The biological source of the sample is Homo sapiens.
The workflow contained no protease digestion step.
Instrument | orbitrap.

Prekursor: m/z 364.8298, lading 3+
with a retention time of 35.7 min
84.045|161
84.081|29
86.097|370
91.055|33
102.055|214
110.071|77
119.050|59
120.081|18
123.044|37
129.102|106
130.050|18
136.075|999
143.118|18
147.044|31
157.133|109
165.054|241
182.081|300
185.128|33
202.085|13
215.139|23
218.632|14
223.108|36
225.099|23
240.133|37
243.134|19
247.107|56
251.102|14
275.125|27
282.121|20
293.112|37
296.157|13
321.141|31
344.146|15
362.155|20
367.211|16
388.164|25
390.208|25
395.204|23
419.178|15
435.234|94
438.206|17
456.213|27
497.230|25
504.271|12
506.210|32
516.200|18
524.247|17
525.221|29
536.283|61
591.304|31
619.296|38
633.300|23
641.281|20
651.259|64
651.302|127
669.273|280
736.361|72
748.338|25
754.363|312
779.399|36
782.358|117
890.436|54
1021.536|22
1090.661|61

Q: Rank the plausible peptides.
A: YSHHSGLEY
Confidence in the match: 0.99

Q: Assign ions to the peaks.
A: 84.045 -> imm(E-H2O), 86.097 -> imm(L/I), 102.055 -> imm(E), 110.071 -> imm(H), 136.075 -> imm(Y), 182.081 -> y1, 215.139 -> internal LE-CO, 223.108 -> a2, 225.099 -> internal SH, 243.134 -> internal LE, 251.102 -> b2, 275.125 -> internal HH, 282.121 -> internal HSG, 293.112 -> y2-H2O, 344.146 -> internal SHH-H2O, 362.155 -> internal SHH, 388.164 -> b3, 395.204 -> internal HSGL, 419.178 -> internal HHSG, 497.230 -> a4, 525.221 -> b4, 641.281 -> a6, 651.259 -> b6-H2O, 669.273 -> b6, 754.363 -> a7, 782.358 -> b7

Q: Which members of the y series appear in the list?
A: y1.

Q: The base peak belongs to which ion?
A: m/z 136.075 represents imm(Y), namely the immonium ion of tyrosine.